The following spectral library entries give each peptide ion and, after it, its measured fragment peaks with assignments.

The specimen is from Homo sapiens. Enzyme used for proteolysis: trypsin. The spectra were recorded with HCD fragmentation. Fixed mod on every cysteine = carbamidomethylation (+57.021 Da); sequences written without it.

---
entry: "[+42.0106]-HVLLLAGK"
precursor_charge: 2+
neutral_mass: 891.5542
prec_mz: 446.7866
m_z: [180.08, 152.08, 360.03, 361.03, 713.50, 110.07, 279.15, 275.17, 392.23, 614.43, 359.03, 149.02, 204.14, 505.32, 129.10, 326.24, 388.26, 501.34, 147.11, 213.16, 130.09, 340.26, 376.24, 618.40, 227.18, 186.12, 167.06, 433.75, 149.05, 342.02, 397.29, 438.29, 490.30, 152.09, 225.04, 199.18, 359.99, 251.15, 341.02, 430.09, 110.07, 168.06, 411.30, 167.03, 425.78, 437.78, 273.14, 535.99, 298.21, 555.32, 369.28, 351.17, 284.20, 355.24, 175.12, 418.96, 185.17, 110.08, 226.04, 187.11, 150.04, 194.33]
abundance: [100, 63, 53, 43, 35, 34, 32, 31, 28, 24, 22, 21, 20, 19, 16, 13, 13, 10, 10, 10, 9, 8, 8, 7, 7, 7, 6, 6, 6, 6, 5, 3, 3, 3, 3, 3, 3, 3, 3, 2, 2, 2, 2, 2, 2, 2, 2, 2, 2, 2, 2, 2, 2, 2, 2, 2, 1, 1, 1, 1, 1, 1]
ion: ["b1", "a1", null, null, "y7", "immonium H", "b2", "y3", "b3", "y6", null, null, "y2", "b4", "y1-H2O", "internal-VLL", "y4", "y5", "y1", "internal-VL", "y1-NH3", "internal-LLL", null, "b5", "internal-LL", "y2-H2O", null, null, null, null, null, null, null, null, null, "internal-LL-CO", null, "a2", null, null, null, null, "internal-LLLA", null, null, "precursor-H2O²⁺", null, null, "internal-LLA", null, null, null, null, "internal-LLAG", null, null, "internal-VL-CO", null, null, "y2-NH3", null, null]
Reliability: 99%

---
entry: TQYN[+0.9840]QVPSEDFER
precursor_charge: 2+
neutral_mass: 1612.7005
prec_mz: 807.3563
m_z: [879.38, 230.11, 978.45, 1385.59, 1384.59, 1222.53, 1221.54, 119.08, 195.08, 451.23, 407.15, 393.17, 175.12, 478.23, 1106.51, 1089.50, 244.09, 735.32, 136.08, 343.16, 506.22, 566.25, 717.32, 230.09, 212.10, 513.99, 696.29, 707.66, 296.12, 294.95, 296.42, 186.09, 405.95, 174.62, 198.09, 247.95, 158.64, 153.49, 172.10, 163.88]
abundance: [100, 45, 24, 22, 18, 18, 17, 14, 9, 9, 9, 7, 6, 4, 4, 4, 4, 4, 3, 3, 3, 3, 3, 2, 2, 2, 2, 2, 2, 2, 2, 2, 2, 1, 1, 1, 1, 1, 1, 1]
ion: ["y7", "b2", "y8", "y11+i", "y11", "y10+i", "y10", null, null, "y3", "internal-QYN[+0.9840]", "b3", "y1", null, "y9", null, "internal-N[+0.9840]Q", "b6", "immonium Y", "internal-N[+0.9840]QV", "internal-YN[+0.9840]QV", "y4", "b6-H2O", null, "b2-H2O", null, null, null, null, null, null, null, null, null, null, null, null, null, null, null]
Reliability: 98%

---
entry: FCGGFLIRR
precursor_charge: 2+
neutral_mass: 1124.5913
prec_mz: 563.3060
m_z: [120.08, 165.10, 175.12, 801.47, 489.77, 818.50, 961.50, 308.11, 540.36, 191.12, 517.80, 969.50, 280.11, 662.40, 409.75, 744.45, 427.28, 274.12, 275.08, 758.47, 291.08, 133.04, 644.39, 481.26, 422.15, 545.79, 112.09, 776.48, 951.49, 314.19, 375.20, 687.43, 394.15, 554.79, 978.53, 305.16, 218.06, 822.43, 557.39, 541.22, 217.10, 842.44, 129.10, 262.12, 761.48, 242.15, 158.09, 331.22, 444.30, 918.50, 365.13, 804.42, 120.08, 535.23, 923.49, 381.24, 120.09, 157.11, 537.27, 468.76, 183.15, 554.30, 632.30, 171.11]
abundance: [100, 63, 61, 54, 39, 20, 19, 19, 14, 13, 13, 13, 12, 11, 11, 11, 10, 9, 9, 9, 9, 9, 9, 8, 8, 8, 7, 7, 7, 7, 6, 6, 6, 6, 6, 5, 5, 5, 5, 5, 5, 4, 4, 4, 4, 4, 4, 4, 4, 4, 3, 3, 3, 3, 3, 3, 3, 3, 3, 2, 2, 2, 2, 2]
ion: ["immonium F", null, "y1", "y7-NH3", "y8²⁺", "y7", "y8-NH3", "b2", "y4-NH3", null, null, null, "a2", null, "y7²⁺", "y6-NH3", "y3-NH3", null, "internal-CGG", null, null, "immonium C(cam)", null, "y8-NH3²⁺", "b4", null, "immonium R-NH3", null, "b8", "y2-NH3", "internal-GGFL", "y5-NH3", "a4", "precursor-NH3²⁺", "y8", null, "internal-CG", null, "y4", null, null, null, null, "internal-GGF", "y6", null, "y1-NH3", "y2", "y3", null, "b3", null, null, null, "a8", "y6²⁺", null, "y1-H2O", null, null, null, "precursor-H2O²⁺", null, null]
Reliability: 99%

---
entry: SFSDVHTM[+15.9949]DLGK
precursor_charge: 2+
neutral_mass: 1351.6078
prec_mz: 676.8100
m_z: [207.11, 715.41, 817.39, 235.11, 644.81, 204.13, 317.22, 1118.52, 753.39, 559.76, 680.32, 1054.51, 129.10, 147.11, 437.17, 1036.40, 527.76, 667.80, 229.05, 439.58, 673.29, 412.13, 439.08, 175.12, 616.33, 659.30, 120.08, 272.17, 579.28, 972.41, 418.07, 419.15, 357.18, 1031.48, 852.43, 544.29, 417.08, 636.31, 130.09, 967.49, 136.08, 536.23, 508.24, 201.12, 229.12, 409.57, 408.07, 518.23, 405.89, 545.19, 294.15, 433.17, 340.63, 410.06, 185.09, 230.08, 272.14, 199.15, 158.12, 276.13, 199.07, 135.05, 132.47, 129.11]
abundance: [100, 49, 47, 47, 43, 42, 41, 36, 34, 33, 33, 28, 27, 26, 26, 26, 25, 24, 20, 19, 19, 18, 18, 16, 16, 10, 10, 9, 9, 8, 8, 8, 8, 8, 7, 7, 7, 7, 7, 7, 7, 7, 6, 6, 6, 6, 6, 6, 5, 5, 5, 5, 5, 4, 4, 4, 4, 4, 4, 3, 3, 3, 2, 2]
ion: ["a2", null, "y7", "b2", "precursor-CH4SO²⁺", "y2", "y3", "y10", "y7-CH4SO", "y10²⁺", "y6", "y10-CH4SO", "y1-H2O", "y1", "b4", "b9", "y10-CH4SO²⁺", "precursor-H2O²⁺", null, null, "b6", null, null, null, "y6-CH4SO", null, "immonium F", null, "y5", "b9-CH4SO", null, "b4-H2O", null, "y9", null, null, null, null, "y1-NH3", "y9-CH4SO", null, "b5", "a5", "internal-DL-CO", "internal-DL", null, null, "b5-H2O", null, null, "a3", "internal-M[+15.9949]DLG", null, null, null, null, null, null, null, null, null, null, null, null]
Reliability: 99%

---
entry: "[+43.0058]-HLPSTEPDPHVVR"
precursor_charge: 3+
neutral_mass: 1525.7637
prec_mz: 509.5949
m_z: [607.37, 304.19, 181.07, 819.45, 294.16, 255.66, 373.26, 153.08, 120.08, 251.15, 223.15, 627.26, 415.18, 410.23, 1136.57, 617.31, 249.13, 175.12, 185.09, 369.22, 213.09, 268.13, 1049.54, 235.12, 560.30, 691.31, 274.19, 157.10, 948.49, 397.17, 318.88, 263.10, 387.19, 903.38, 277.13, 465.74, 286.14, 804.40, 538.18, 877.40, 231.10, 561.28, 477.22, 187.11, 740.34, 673.29, 870.36, 166.06, 266.16, 544.25, 665.32, 360.15, 300.12, 528.26, 854.34, 129.10, 694.31, 371.16, 609.25, 379.16, 675.35, 722.38, 708.33, 526.24]
abundance: [100, 77, 59, 52, 30, 25, 24, 22, 20, 20, 17, 17, 17, 16, 15, 14, 14, 13, 12, 12, 12, 11, 11, 10, 8, 8, 8, 7, 7, 7, 6, 6, 6, 6, 6, 6, 5, 5, 5, 5, 4, 4, 4, 4, 4, 4, 4, 4, 4, 4, 4, 4, 4, 4, 4, 4, 4, 4, 4, 3, 3, 3, 3, 3]
ion: ["y5", "y5²⁺", "b1", "y7", "b2", "y4²⁺", "y3", "a1", null, null, null, "internal-PSTEPD", "internal-PSTE", "y7²⁺", "y10", "y11²⁺", null, "y1", "internal-PS", null, "internal-PD", "internal-PST-H2O", "y9", null, null, null, "y2", "internal-PS-CO", "y8", null, null, null, null, null, null, "y8-H2O²⁺", "internal-PST", null, null, null, "internal-TE", "b5-H2O", null, null, null, null, null, null, "a2", null, null, null, null, null, null, null, null, null, null, null, null, null, "b6", null]
Reliability: 99%

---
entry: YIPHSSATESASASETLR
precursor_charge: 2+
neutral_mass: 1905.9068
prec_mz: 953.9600
m_z: [815.89, 1396.65, 806.88, 235.12, 1309.60, 772.35, 767.36, 921.46, 1151.55, 1630.76, 1378.63, 1222.58, 249.16, 1534.72, 715.41, 166.06, 778.47, 767.85, 1050.51, 1222.22, 710.31, 578.48, 1213.80, 758.85, 207.12, 409.18, 455.59, 751.32, 701.22, 136.08, 175.12, 417.72, 277.15, 286.34, 234.66, 138.07, 228.99]
abundance: [100, 29, 24, 22, 13, 12, 11, 10, 8, 7, 7, 6, 5, 3, 3, 2, 2, 2, 2, 2, 2, 2, 2, 2, 2, 2, 2, 2, 2, 2, 2, 2, 2, 2, 1, 1, 1]
ion: ["y16²⁺", "y14", "y16-H2O²⁺", "internal-PH", null, null, "y15²⁺", "y9", "y11", "y16", "y14-H2O", "y12", "a2", null, null, null, null, null, "y10", null, null, null, null, "y15-NH3²⁺", "internal-PH-CO", "internal-PHSS", null, null, null, "immonium Y", "y1", null, "b2", null, null, null, null]
Reliability: 99%